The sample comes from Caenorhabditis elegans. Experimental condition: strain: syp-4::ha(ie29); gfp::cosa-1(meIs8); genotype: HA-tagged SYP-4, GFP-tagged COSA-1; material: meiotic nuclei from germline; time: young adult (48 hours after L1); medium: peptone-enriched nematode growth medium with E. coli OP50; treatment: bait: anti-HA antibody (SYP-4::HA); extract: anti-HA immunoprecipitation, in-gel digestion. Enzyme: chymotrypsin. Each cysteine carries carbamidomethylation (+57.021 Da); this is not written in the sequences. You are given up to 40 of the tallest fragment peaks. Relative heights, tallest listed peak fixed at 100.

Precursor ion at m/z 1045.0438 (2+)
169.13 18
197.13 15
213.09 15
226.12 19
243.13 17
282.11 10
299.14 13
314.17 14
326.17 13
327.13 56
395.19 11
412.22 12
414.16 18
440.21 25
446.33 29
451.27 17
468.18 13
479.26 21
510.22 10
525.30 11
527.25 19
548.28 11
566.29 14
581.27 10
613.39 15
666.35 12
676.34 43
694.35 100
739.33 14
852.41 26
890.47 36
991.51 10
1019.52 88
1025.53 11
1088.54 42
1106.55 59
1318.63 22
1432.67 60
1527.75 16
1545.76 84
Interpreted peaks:
| m/z | ion |
|---|---|
| 694.35 | b6 |
| 1019.52 | b9 |
| 1545.76 | b14 |
| 1432.67 | b13 |
| 1106.55 | b10 |
| 327.13 | int. PDN |
| 676.34 | b6-H2O |
| 1088.54 | b10-H2O |
| 890.47 | b8 |
| 440.21 | int. PDNL |
| 1318.63 | b12 |
| 479.26 | b4 |
| 226.12 | int. QP |
| 169.13 | int. PV-CO |
| 414.16 | int. SPDN |
| 451.27 | a4 |
| 243.13 | int. IE |
| 1527.75 | b14-H2O |
| 197.13 | int. PV |
| 213.09 | int. PD |
| 314.17 | int. IEA |
| 566.29 | b5 |
| 326.17 | int. PVE |
| 468.18 | int. DHSQ |
| 666.35 | a6 |
| 412.22 | int. SQPV |
| 548.28 | b5-H2O |
Peptide: IIDHSQPVESPDNLIEAVL
Confidence in the match: 0.99
Competing matches: nothing close
Chemical formula: C92H149N23O32 | Mass error: -0.4 ppm | Explained intensity: 82% | Bond coverage: 9 of 18 | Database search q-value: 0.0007 | Species: Caenorhabditis elegans | Specificity: one end was not made by the enzyme | Stretches of unproven order: I1-H4, P7-V8, P11-D12, I15-L19